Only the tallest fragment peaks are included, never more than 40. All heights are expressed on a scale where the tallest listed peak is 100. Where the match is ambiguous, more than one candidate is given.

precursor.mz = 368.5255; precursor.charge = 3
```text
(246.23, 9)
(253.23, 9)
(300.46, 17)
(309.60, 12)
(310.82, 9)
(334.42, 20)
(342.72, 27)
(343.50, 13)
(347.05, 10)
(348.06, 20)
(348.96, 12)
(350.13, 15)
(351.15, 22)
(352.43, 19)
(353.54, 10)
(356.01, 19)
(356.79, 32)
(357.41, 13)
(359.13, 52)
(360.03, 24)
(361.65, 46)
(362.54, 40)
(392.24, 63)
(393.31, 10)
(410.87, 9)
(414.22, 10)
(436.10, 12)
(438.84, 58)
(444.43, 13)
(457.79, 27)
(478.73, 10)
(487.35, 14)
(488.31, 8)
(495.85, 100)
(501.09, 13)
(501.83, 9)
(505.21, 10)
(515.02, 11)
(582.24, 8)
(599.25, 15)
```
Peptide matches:
- LNKQDIC[Carbamidomethyl]GR	very strong, 99%
Mods: carbamidomethylation on C7 | Calculated mass: 1102.5553 Da | Error: -0.6 ppm | Backbone bonds with an ion: 4 of 8 | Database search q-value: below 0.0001 | Observed mass: 1102.555 Da | Stretches of unproven order: K3-D5, C7-R9
Peak assignments: y4^2 253.23 | b5^2 300.46 | b6^2 356.79 | y3 392.24 | y3 13C 393.31 | y7^2 438.84 | y8^2 495.85 | y4 505.21 | b5 599.25

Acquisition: Sample species: Magallana gigas. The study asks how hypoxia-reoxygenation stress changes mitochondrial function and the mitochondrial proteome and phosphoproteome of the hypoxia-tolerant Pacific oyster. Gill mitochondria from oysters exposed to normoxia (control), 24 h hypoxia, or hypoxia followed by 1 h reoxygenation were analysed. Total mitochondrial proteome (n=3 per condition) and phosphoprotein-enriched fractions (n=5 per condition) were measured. Sample conditions: material: gill mitochondria; extract: phosphoprotein-enriched mitochondrial proteins. The proteins were cleaved with trypsin. Fragments were measured at unit resolution, so match them within 0.5 m/z.